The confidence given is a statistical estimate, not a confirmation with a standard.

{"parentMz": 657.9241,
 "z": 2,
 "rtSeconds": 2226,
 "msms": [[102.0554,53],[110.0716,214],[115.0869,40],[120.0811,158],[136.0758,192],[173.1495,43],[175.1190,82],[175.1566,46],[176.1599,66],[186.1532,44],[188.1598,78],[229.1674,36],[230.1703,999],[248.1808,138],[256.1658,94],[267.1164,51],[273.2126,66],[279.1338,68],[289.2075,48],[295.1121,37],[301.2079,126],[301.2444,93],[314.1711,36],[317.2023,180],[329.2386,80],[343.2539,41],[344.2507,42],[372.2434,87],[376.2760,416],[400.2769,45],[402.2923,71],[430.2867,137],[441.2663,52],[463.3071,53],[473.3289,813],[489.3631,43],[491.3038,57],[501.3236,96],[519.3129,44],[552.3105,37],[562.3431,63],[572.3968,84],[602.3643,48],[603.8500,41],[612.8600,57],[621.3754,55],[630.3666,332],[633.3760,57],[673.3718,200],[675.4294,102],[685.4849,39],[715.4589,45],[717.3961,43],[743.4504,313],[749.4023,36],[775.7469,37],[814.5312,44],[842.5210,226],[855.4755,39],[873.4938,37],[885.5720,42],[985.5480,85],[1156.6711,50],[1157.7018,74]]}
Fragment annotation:
y1 +K(+229.16)	376.2760
y2 +P	473.3289
y3 +V	572.3968
y4 +L	685.4849
y5 +E	814.5312
b1 +(+229.16)-S	317.2023
b2 +I	430.2867
b3 +A	501.3236
b4 +E	630.3666
b5 +L	743.4504
b6 +V	842.5210
a1	289.2075
a2	402.2923
a5	715.4589
int IAE	314.1711
immonium E	102.0554
cleaved tag	230.1703
Suggested sequence: (+229.16)-SIAELVPK(+229.16) (firm)
Modified residues: a TMT 6/10/11-plex tag on the N-terminus and a TMT 6/10/11-plex tag on K8 | Formula: C55[13C]8H109N11[15N]2O16 | Precursor error: +0.9 ppm | Bonds covered: 7 of 7 | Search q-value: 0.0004 | Protein: V-type proton ATPase subunit d 1 (ATP6V0D1, P61421) | Observed mass: 1313.834 Da | Residues whose order the peaks leave open: none

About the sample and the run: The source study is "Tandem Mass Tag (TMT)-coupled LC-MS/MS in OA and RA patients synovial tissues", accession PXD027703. The sample material stems from Homo sapiens. Recorded for this sample: run type: fraction series; material: synovial tissue; mixed groups: rheumatoid arthritis pools and osteoarthritis pools; extract: high pH reversed-phase peptide fraction. The protein sample was treated with trypsin for digestion. Run on Q Exactive, fragmented with HCD.